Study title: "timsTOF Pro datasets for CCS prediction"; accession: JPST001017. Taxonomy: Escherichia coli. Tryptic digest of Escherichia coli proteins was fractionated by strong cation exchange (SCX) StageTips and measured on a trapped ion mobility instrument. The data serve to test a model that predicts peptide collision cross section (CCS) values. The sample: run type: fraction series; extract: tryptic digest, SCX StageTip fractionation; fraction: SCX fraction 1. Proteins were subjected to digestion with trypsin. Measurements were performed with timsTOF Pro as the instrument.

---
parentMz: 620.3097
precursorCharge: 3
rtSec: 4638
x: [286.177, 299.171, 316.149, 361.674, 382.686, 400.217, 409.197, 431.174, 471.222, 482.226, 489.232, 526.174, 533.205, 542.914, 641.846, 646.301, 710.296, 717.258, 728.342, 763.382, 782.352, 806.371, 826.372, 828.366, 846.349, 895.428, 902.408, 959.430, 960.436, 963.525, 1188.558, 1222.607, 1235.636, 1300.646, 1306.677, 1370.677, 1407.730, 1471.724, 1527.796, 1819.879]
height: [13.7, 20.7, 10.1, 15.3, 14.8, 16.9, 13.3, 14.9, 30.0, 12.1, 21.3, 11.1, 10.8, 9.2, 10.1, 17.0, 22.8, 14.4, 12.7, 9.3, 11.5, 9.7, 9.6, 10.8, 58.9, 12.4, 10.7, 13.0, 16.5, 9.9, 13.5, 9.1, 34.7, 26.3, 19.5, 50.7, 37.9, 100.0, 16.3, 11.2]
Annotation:
m/z 1471.724: y12
m/z 846.349: y6
m/z 1370.677: y11
m/z 1407.730: y12-CH4SO
m/z 1235.636: y10-CH4SO
m/z 471.222: b4-H2O
m/z 489.232: b4
m/z 299.171: internal ALN
m/z 1306.677: y11-CH4SO
m/z 400.217: internal TALN
m/z 959.430: y7
m/z 895.428: y7-CH4SO
m/z 782.352: y6-CH4SO
Peptide: [Gln->pyro-Glu]-QYITALNIIHYM[Oxidation]HDK (confidence 90%)
Molecular formula: C85H127N21O24S
Error: -0.6 ppm
Bonds covered: 4 of 14
From protein: Formate acetyltransferase 1 (pflB, P09373)
Location: 490-504
Neutral mass: 1857.907 Da
Order taken from the database: Q1-I3, A5-I8, H10-K15